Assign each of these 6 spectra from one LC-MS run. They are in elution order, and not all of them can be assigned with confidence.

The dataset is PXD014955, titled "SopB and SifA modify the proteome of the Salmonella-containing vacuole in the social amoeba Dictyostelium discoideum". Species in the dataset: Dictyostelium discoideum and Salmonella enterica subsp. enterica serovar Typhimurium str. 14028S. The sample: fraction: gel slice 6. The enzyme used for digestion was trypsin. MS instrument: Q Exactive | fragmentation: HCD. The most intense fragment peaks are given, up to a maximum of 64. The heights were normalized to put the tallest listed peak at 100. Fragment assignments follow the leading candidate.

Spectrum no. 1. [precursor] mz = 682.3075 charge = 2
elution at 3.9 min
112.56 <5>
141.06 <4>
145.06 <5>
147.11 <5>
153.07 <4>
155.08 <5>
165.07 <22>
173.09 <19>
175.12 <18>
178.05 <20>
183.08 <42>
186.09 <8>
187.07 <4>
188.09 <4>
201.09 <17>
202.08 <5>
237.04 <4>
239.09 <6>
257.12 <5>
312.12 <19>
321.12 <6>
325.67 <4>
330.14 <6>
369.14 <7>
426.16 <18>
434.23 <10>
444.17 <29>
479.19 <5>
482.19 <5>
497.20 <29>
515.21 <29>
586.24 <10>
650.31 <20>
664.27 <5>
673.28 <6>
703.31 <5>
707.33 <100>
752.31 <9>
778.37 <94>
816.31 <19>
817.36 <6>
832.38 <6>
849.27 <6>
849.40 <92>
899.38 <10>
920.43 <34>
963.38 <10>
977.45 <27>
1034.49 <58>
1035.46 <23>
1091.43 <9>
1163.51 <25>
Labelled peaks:
int(GS): 145.06
a_2: 173.09
y_1: 175.12
b_2-H2O: 183.08
int(GGA): 186.09
int(EG): 187.07
b_2: 201.09
int(GGAA): 257.12
b_3-H2O: 312.12
b_4-H2O: 369.14
b_5-H2O: 426.16
y_4: 434.23
b_5: 444.17
b_6-H2O: 497.20
b_6: 515.21
b_7: 586.24
y_6: 650.31
y_7: 707.33
y_8: 778.37
y_9-NH3: 832.38
y_9: 849.40
y_10: 920.43
y_11: 977.45
y_12: 1034.49
Peptide: (ac)-ASEGGAAAGSETSAR [moderate]

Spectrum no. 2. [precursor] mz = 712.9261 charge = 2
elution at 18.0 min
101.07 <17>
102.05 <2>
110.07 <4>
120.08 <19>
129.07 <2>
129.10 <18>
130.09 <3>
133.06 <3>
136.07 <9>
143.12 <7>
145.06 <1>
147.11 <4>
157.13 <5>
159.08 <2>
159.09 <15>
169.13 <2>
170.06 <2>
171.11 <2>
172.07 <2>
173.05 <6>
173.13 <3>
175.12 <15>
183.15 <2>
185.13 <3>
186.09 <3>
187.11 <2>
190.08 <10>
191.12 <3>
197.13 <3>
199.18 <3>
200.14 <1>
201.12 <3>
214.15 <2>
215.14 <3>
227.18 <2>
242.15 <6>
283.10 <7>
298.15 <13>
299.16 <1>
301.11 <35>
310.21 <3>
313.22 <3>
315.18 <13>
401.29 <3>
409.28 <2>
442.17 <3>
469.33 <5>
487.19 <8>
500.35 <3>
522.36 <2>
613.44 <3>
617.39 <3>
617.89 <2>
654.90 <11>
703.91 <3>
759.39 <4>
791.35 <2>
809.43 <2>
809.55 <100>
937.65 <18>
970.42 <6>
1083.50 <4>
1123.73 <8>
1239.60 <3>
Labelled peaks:
immonium Q: 101.07
a_2: 145.06
immonium W: 159.09
int(PV-CO): 169.13
b_2: 173.05
y_1: 175.12
int(GQ): 186.09
int(PV): 197.13
int(LL-CO): 199.18
int(LL): 227.18
b_3-H2O: 283.10
b_3: 301.11
int(PVL): 310.21
int(WK): 315.18
y_3: 401.29
y_8 2+: 469.33
b_4: 487.19
y_4: 500.35
int(PVLVL): 522.36
y_5: 613.44
y_10-NH3 2+: 617.89
y_11 2+: 654.90
p-NH3 2+: 703.91
y_7: 809.55
y_8: 937.65
y_9: 1123.73
Peptide: DGQWKPVLVLLR selected as M+1 [very high]
Monoisotopic mass: 1422.8347 Da

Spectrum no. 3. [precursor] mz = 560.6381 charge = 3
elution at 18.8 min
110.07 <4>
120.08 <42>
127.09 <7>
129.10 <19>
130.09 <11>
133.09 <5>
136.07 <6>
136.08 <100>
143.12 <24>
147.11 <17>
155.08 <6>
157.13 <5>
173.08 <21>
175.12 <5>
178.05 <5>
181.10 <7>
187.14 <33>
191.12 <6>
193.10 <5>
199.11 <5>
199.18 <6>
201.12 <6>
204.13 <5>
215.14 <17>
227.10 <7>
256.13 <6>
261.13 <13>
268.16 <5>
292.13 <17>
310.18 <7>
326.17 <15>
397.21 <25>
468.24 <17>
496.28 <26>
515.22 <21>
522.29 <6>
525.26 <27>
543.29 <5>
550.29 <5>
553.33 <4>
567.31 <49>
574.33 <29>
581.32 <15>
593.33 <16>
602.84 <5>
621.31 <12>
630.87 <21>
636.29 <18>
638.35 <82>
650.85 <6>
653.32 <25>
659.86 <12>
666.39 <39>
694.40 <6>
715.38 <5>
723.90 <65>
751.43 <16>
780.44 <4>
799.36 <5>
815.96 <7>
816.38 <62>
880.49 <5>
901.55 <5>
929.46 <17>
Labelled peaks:
y_1-H2O: 129.10
y_1-NH3: 130.09
immonium Y: 136.08
a_1: 143.12
y_1: 147.11
int(PE-CO): 199.11
int(PE): 227.10
b_2: 268.16
int(YQ): 292.13
y_2: 310.18
int(PEV): 326.17
b_3: 397.21
int(PEVAA): 468.24
b_4: 496.28
y_4: 525.26
b_5: 567.31
int(PEVAAL): 581.32
y_5-NH3: 636.29
b_6: 638.35
y_5: 653.32
b_7: 751.43
y_6-NH3: 799.36
y_6: 816.38
y_7: 929.46
Peptide: (cam)-LPEVAALIYQNTYK [moderate]

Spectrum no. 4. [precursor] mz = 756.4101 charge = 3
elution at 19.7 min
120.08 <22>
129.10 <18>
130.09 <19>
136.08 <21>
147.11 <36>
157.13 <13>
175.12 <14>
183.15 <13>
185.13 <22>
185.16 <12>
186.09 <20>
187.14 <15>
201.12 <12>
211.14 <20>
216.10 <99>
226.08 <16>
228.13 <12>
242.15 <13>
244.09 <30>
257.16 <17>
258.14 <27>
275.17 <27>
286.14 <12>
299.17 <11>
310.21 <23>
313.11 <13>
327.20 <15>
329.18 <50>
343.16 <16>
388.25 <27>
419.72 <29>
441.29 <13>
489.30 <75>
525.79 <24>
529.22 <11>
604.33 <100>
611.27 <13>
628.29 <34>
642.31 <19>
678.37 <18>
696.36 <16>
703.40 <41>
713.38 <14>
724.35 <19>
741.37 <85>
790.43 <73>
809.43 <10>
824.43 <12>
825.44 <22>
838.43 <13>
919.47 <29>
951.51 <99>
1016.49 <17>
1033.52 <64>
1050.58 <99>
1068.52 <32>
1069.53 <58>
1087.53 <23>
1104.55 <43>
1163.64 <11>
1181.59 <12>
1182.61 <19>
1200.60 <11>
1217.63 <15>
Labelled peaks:
y_1-H2O: 129.10
y_1-NH3: 130.09
y_1: 147.11
int(IA-CO): 157.13
int(PL-CO): 183.15
int(IA): 185.13
int(AN): 186.09
a_2: 201.12
int(PL): 211.14
int(NE-CO): 216.10
int(NE-H2O): 226.08
int(IN): 228.13
int(LQ): 242.15
int(NE): 244.09
y_2-H2O: 257.16
a_3: 258.14
y_2: 275.17
b_3: 286.14
int(IAN): 299.17
int(VPL): 310.21
int(NEV): 343.16
y_3: 388.25
y_4: 489.30
y_5: 604.33
b_6: 642.31
y_6: 703.40
a_7: 713.38
b_7-NH3: 724.35
b_7: 741.37
y_7: 790.43
b_8: 838.43
y_8: 919.47
b_9: 951.51
y_9-NH3: 1016.49
y_9: 1033.52
b_10: 1050.58
y_10-NH3: 1087.53
y_10: 1104.55
y_11-NH3: 1200.60
y_11: 1217.63
Peptide: IN(deam)GINEVPLVIANESVDTLQK [high] / INGIN(deam)EVPLVIANESVDTLQK [very low]
Too few site-determining ions to place the modification firmly.
Monoisotopic mass: 2266.2056 Da

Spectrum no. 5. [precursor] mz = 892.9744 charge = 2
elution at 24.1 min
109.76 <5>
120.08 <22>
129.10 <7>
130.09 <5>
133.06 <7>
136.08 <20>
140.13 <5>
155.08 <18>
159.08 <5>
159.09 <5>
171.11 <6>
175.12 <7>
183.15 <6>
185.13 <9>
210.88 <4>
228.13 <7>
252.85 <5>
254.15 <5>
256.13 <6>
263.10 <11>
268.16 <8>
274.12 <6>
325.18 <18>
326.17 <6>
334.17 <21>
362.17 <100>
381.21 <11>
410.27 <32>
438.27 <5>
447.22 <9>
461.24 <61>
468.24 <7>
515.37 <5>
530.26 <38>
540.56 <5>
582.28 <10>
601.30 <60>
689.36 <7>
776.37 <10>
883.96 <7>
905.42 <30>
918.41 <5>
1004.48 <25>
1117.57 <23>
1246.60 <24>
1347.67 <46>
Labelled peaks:
b_2: 155.08
y_1: 175.12
int(GLG): 228.13
b_3: 268.16
b_4: 325.18
a_5: 410.27
b_5: 438.27
y_4: 447.22
y_6: 689.36
y_7: 776.37
p-H2O 2+: 883.96
y_8: 905.42
y_9: 1004.48
y_10: 1117.57
y_11: 1246.60
y_12: 1347.67
Peptide: PGLGLTELVESLENASR [very high]
Monoisotopic mass: 1783.9316 Da

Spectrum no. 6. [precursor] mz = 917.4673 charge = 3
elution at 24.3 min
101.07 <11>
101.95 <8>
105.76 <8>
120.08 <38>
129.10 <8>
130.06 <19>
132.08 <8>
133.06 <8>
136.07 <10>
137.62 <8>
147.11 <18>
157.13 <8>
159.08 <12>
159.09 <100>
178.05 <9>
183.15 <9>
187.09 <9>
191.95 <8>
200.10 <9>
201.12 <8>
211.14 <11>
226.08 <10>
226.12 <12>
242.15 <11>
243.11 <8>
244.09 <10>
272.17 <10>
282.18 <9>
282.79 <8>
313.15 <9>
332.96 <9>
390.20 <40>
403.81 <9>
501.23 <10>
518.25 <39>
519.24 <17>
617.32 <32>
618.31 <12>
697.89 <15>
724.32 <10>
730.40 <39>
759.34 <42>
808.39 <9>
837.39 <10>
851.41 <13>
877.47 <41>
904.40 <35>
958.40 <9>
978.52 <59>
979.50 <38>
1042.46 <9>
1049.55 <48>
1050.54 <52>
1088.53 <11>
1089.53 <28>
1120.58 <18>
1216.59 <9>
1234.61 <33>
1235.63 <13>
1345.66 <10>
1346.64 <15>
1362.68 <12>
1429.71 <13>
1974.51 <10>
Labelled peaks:
immonium Q: 101.07
immonium F: 120.08
y_1-H2O: 129.10
y_2-NH3 2+: 130.06
immonium Y: 136.07
y_1: 147.11
a_2: 157.13
immonium W: 159.09
y_4-NH3 2+: 187.09
int(PAG): 226.12
int(LQ): 242.15
int(QGG): 243.11
int(QN(deam)): 244.09
b_3: 282.18
int(PAGS): 313.15
y_4: 390.20
y_5-NH3: 501.23
y_5: 518.25
y_6: 617.32
y_12 2+: 618.31
y_7: 730.40
y_8: 877.47
y_9: 978.52
y_10: 1049.55
b_11: 1088.53
y_11: 1120.58
y_12: 1235.63
y_13-H2O: 1345.66
y_13-NH3: 1346.64
Peptide: LAPAGSYNTNVWLQN(deam)AATFLVQGGEK [moderate]